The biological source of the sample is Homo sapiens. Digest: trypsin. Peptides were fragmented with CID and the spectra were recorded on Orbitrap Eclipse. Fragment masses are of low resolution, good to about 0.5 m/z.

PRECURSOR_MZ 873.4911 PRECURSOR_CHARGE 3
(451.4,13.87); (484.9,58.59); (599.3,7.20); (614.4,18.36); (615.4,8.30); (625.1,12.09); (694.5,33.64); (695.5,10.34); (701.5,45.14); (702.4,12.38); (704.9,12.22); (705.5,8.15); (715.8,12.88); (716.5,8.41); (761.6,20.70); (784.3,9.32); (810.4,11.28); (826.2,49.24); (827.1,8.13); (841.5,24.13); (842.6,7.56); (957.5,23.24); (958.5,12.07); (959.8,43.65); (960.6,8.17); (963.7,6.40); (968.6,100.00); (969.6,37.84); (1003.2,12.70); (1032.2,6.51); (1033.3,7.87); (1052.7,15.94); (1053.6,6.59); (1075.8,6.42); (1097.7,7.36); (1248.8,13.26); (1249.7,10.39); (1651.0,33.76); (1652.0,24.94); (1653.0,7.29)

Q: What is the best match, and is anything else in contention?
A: [+304.2071]-YLIFPNPVC[+57.0215]LEPGISYK[+304.2071]
Chance of being right: 0.99

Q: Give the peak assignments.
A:
- 451.4: y1
- 484.9: y6++
- 614.4: y2
- 615.4: y2 isotope
- 625.1: b8++
- 694.5: b3
- 695.5: b3 isotope
- 701.5: y3
- 702.4: y3 isotope
- 704.9: b9++
- 761.6: b10++
- 784.3: y11++
- 826.2: b11++
- 841.5: b4
- 842.6: b4 isotope
- 959.8: b14++
- 968.6: y6
- 969.6: y6 isotope
- 1003.2: b15++
- 1052.7: b6
- 1053.6: b6 isotope
- 1075.8: b16-H2O++
- 1097.7: y7
- 1248.8: b8
- 1249.7: b8 isotope
- 1651.0: b11
- 1652.0: b11 isotope

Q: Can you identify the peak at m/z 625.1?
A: Peak at m/z 625.1, assigned b8++: the first 8 residues (YLIFPNPV), charge 2+.

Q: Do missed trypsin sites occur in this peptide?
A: No missed cleavages.

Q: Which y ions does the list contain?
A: y1, y2, y3, y6, y7 and y11.